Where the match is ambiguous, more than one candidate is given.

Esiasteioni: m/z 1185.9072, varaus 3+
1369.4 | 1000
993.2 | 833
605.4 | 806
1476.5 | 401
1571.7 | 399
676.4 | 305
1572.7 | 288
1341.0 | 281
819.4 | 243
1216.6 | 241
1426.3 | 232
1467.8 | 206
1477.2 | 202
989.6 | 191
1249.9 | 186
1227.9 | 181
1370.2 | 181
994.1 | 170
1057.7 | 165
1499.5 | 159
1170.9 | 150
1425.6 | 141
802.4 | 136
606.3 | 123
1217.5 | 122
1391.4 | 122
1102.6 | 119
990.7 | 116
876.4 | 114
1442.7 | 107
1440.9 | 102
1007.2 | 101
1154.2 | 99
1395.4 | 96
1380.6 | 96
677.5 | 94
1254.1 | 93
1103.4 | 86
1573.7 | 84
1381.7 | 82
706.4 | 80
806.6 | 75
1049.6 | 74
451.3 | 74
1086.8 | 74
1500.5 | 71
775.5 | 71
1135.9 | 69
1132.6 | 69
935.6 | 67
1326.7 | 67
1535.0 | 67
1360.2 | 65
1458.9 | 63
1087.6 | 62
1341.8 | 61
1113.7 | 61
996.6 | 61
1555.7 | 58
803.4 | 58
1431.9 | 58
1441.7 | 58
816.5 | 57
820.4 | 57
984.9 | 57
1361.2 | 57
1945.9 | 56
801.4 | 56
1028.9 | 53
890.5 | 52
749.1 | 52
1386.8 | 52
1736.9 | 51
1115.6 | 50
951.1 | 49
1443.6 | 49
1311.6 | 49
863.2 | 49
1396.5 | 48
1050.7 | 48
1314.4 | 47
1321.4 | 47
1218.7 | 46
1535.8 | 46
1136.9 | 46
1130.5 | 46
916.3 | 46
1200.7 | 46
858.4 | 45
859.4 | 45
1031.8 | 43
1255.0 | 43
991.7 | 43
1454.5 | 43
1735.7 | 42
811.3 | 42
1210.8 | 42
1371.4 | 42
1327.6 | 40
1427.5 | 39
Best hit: NSSAQAFLGPENPEEPYLDGINYNC[+57.0215]VAPGK[+304.2071] - 99%
Mods: carbamidomethylation on C25 and a TMTpro tag on K30
Molecular formula: C150[13C]7H236N38[15N]2O52S
Monoisotopic mass: 3554.6949 Da
Mass error: +1.4 ppm
Backbone bonds with an ion: 17 of 29
Protein match: Structural maintenance of chromosomes protein 1A (SMC1A, Q14683)
Residues: 1091-1120
Annotated peaks: y1 451.3; y3 605.4; y3 M+1 606.3; y4 676.4; y4 M+1 677.5; b7 706.4; y11²⁺ 749.1; y5 775.5; b8-H2O 801.4; b8-NH3 802.4; b8-NH3 M+1 803.4; y12²⁺ 806.6; b8 819.4; b8 M+1 820.4; b9-H2O 858.4; b9 876.4; y6 935.6; y15²⁺ 993.2; y7 1049.6; y7 M+1 1050.7; y16²⁺ 1057.7; b11 1102.6; b11 M+1 1103.4; b21²⁺ 1115.6; y18²⁺ 1170.9; b12 1216.6; b12 M+1 1217.5; y19²⁺ 1227.9; b23²⁺ 1254.1; y9 1326.7; y9 M+1 1327.6; y21²⁺ 1341.0; y22²⁺ 1369.4; b25²⁺ 1391.4; b14-NH3 or y23²⁺ 1425.6; b26²⁺ 1440.9; b14 1442.7; b14 M+1 1443.6; b27²⁺ 1476.5; y24²⁺ 1499.5; b15 1571.7; b15 M+1 1572.7

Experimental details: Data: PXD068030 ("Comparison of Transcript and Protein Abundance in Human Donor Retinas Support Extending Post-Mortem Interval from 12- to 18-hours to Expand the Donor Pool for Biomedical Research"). The biological material was derived from Homo sapiens. The peptides result from digestion with trypsin. The peptide ions were fragmented by CID; the mass spectrometer was Orbitrap Eclipse. MS2 resolution: low (0.5 m/z tolerance).